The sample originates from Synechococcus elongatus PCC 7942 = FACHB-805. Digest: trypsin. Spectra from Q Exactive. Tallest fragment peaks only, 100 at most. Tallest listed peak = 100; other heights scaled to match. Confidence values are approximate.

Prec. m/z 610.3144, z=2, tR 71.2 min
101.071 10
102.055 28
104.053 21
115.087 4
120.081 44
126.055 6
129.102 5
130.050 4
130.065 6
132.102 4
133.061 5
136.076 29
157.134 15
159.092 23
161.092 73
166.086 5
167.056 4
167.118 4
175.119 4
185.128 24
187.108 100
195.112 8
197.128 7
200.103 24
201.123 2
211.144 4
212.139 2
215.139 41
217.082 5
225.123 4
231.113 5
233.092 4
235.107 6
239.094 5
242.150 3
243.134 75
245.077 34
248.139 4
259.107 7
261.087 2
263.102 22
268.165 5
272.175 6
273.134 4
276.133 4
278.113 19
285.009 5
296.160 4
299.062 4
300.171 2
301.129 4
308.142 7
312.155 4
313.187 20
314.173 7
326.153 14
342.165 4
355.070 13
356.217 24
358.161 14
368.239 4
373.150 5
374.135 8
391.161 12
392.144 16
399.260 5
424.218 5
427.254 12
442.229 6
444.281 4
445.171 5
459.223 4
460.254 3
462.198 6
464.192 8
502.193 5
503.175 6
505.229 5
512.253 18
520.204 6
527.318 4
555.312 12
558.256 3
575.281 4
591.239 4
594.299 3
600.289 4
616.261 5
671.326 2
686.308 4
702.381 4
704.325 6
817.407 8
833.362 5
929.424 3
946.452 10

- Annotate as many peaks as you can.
  y2: 161.092
b2: 243.134
b3: 356.217
b4: 427.254
b5: 555.312
b6: 702.381
b7: 817.407
b8: 946.452
b2-H2O: 225.123
b8-NH3: 929.424
a2: 215.139
a4: 399.260
a5: 527.318
int. ELA-H2O: 296.160
int. LAQ: 313.187
int. ELA: 314.173
int. DEL: 358.161
int. FDE-H2O: 374.135
int. QFD: 391.161
int. FDE: 392.144
int. ELAQ: 442.229
int. LAQF: 460.254
int. AQFD: 462.198
int. FDEL: 505.229
int. QFDE: 520.204
Imm-Q: 101.071
Imm-E: 102.055
Imm-F: 120.081

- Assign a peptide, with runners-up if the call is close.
  LELAQFDELAA (0.99)

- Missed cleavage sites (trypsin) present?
  There are none.

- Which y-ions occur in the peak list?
  y2.

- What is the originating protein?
  ATP synthase subunit alpha (atpA, Q31RF1), residues 385 to 395; number of other genes with the same peptide: 1.

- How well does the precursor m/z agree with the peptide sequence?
  Theory gives m/z 610.3139; the error is then +0.8 ppm.